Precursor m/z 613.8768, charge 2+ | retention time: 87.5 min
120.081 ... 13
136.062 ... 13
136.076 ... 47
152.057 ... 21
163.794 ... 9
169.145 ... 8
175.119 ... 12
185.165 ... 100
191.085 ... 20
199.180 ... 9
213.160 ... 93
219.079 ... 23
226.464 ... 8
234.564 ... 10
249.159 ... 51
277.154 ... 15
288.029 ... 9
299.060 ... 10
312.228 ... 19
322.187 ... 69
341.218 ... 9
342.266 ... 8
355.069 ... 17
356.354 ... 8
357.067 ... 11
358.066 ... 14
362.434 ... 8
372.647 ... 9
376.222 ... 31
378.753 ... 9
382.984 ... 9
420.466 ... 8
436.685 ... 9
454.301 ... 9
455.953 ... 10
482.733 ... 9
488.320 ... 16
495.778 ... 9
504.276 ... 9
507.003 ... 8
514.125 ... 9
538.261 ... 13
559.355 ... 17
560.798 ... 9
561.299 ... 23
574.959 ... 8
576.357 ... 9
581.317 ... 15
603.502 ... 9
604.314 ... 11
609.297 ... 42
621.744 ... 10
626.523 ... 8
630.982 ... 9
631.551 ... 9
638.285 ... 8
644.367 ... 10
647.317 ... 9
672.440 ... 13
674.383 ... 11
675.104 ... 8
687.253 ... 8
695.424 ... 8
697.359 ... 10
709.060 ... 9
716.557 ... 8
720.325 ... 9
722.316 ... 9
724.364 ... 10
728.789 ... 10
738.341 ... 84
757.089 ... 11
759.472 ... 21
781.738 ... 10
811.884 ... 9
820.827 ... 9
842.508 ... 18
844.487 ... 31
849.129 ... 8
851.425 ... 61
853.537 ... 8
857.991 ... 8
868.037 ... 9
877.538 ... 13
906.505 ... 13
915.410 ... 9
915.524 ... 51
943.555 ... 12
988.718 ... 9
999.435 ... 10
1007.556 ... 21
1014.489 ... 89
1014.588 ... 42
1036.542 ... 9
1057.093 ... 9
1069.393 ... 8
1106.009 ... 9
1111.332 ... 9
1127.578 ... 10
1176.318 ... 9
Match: VLVAGLLGTAANK 99%
Mass error: -0.3 ppm
Cleavages seen: 6 of 12
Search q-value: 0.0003
Source protein: TOG domain-containing protein (CHLRE_04g217935v5, A0A2K3DTH4)
Organism: Chlamydomonas reinhardtii
Peak identities: 504.28 (y5), 561.30 (y6), 674.38 (y7), 844.49 (y9), 915.52 (y10), 1014.59 (y11), 213.16 (b2), 312.23 (b3), 185.17 (a2), 341.22 (internal LVAG)
Probably mixed in: M(ox)ATM(ox)SLASLLR (2+), giving 175.12 (y1), 219.08 (b2), 488.32 (y4), 559.36 (y5), 672.44 (y6), 759.47 (y7), 906.51 (y8), 1007.56 (y9)

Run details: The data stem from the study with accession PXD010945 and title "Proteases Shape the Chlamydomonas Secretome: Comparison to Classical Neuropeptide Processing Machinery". The analysed material came from Chlamydomonas reinhardtii. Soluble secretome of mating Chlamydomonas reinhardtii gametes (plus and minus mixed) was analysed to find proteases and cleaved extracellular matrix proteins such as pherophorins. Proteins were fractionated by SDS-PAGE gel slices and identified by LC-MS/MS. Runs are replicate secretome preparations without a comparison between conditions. The sample: material: soluble secretome of mating gametes; extract: SDS-PAGE gel slice, tryptic digest. Peptides were produced with trypsin as the protease. Acquisition was done on Orbitrap Fusion.